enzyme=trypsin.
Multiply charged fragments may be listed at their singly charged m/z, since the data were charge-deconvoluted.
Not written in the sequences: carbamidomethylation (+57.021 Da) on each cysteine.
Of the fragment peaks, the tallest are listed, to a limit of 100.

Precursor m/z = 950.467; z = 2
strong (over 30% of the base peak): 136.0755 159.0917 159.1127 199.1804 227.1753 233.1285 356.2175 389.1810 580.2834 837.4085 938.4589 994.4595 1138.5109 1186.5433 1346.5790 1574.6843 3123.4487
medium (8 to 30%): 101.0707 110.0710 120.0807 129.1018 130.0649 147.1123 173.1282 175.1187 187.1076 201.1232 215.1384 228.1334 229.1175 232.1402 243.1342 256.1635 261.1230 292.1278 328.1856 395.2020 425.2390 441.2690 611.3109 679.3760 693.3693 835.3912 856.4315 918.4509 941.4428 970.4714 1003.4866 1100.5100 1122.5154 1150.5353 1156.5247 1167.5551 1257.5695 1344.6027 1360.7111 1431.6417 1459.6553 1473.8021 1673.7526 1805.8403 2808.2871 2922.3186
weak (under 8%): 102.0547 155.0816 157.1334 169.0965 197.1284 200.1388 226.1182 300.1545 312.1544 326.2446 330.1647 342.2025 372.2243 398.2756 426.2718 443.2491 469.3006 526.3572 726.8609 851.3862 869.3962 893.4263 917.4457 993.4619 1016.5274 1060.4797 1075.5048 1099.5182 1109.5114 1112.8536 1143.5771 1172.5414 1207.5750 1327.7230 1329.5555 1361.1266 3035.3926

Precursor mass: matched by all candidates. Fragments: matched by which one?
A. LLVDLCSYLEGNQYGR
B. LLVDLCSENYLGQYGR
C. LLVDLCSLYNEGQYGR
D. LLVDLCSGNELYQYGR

Candidate B: LLVDLCSENYLGQYGR. Matched b and y fragment ions: 12 for A, 17 for B, 13 for C and 12 for D.

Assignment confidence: 0.99
Assignments:
  175.1187 y1+
  232.1402 y2+
  395.2020 y3+
  580.2834 y5+
  693.3693 y6+
  856.4315 y7+
  970.4714 y8+
  1099.5182 y9+
  1186.5433 y10+
  1346.5790 y11+
  1459.6553 y12+
  1574.6843 y13+
  1673.7526 y14+
  227.1753 b2+
  326.2446 b3+
  441.2690 b4+
  1207.5750 b10+
  1329.5555 y11-NH3+
  199.1804 a2+
  328.1856 LVD internal
  101.0707 imm Q
  102.0547 imm E
  136.0755 imm Y